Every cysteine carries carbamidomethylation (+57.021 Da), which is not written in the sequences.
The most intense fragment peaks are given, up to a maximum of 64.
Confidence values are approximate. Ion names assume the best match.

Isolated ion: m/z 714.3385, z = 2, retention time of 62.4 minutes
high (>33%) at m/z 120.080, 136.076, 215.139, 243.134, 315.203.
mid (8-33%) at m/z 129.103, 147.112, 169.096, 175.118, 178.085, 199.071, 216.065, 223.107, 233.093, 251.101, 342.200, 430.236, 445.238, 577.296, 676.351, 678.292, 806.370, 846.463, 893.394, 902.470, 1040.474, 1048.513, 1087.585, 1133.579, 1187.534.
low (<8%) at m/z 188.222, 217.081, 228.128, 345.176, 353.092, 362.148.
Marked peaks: 147.112 [y1] | 315.203 [y3] | 430.236 [y4] | 577.296 [y5] | 846.463 [y8] | 1048.513 [y10] | 251.101 [b2] | 129.103 [y1-H2O] | 233.093 [b2-H2O] | 223.107 [a2] | 169.096 [int(PA)] | 199.071 [int(SE-H2O)] | 217.081 [int(SE)] | 120.080 [imm F] | 136.076 [imm Y]
Best hit: YSESDGLVFDPAK
How sure: confident, 99%
Modifications: none
Molecular formula: C64H94N14O23
Theoretical neutral mass: 1426.6616 Da
Precursor error: +0.6 ppm
Explained intensity: 55%
Backbone bonds with an ion: 7 of 12
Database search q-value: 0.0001
Order not shown by the fragments: Y1-S2, S4-D5, G6-V8, P11-A12

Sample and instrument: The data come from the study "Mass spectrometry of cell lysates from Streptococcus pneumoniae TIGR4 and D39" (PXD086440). Species listed for the study: Streptococcus pneumoniae TIGR4 and Streptococcus pneumoniae D39. Experimental condition: strain: TIGR4; genotype: wild type; material: cell lysate; extract: size-exclusion fractions 4-5, >10 kDa, SDS-PAGE band. Cleaved with trypsin. The mass spectrometer used for acquisition was Q Exactive HF.